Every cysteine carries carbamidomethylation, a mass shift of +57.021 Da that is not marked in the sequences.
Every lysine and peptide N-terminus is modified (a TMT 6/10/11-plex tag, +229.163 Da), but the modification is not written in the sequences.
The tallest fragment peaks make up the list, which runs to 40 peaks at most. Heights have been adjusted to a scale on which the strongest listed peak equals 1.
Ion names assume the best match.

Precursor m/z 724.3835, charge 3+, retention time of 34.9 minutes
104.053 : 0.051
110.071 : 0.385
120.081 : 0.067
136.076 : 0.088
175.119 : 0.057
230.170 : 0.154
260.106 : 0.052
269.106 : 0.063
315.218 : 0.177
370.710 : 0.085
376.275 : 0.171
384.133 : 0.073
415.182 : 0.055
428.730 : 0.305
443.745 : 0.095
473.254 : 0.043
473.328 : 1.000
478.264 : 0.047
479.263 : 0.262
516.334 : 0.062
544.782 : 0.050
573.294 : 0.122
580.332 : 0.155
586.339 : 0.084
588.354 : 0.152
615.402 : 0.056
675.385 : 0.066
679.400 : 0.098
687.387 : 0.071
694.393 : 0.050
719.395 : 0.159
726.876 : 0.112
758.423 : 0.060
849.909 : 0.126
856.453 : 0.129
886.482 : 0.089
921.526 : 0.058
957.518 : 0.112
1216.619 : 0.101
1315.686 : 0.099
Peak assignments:
104.053 immonium M
110.071 immonium H
230.170 tag ion
260.106 internal-AMG
269.106 internal-HM
376.275 y1
384.133 internal-HMD
428.730 y5++
473.254 b2
473.328 y2
478.264 y6++
586.339 b3
588.354 y3
687.387 b4
719.395 y4
726.876 b12++
758.423 b5
849.909 b14++
856.453 y5
886.482 b6
957.518 b7
1216.619 b10
1315.686 b11
Proposed peptide: NEITAQAMGAVHMDPK (99%)
PTMs: only the fixed ones; Molecular formula: C87[13C]8H157N23[15N]2O28S2; Monoisotopic mass: 2170.1280 Da; Mass error: +0.3 ppm; Backbone bonds with an ion: 12 of 15; From protein: CoA protein activase (DQK91_20115, A0A6P1ZAP5); Organism: Oceanidesulfovibrio marinus; Order not fixed by the main ion series: N1-E2, M8-A10

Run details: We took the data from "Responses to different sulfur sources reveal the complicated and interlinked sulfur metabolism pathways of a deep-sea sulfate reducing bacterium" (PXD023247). Organism of origin: Oceanidesulfovibrio marinus. Sample conditions: run type: fraction series; strain: CS1; material: cells. The sample was digested using trypsin. MS/MS on Q Exactive Plus, fragmentation by HCD.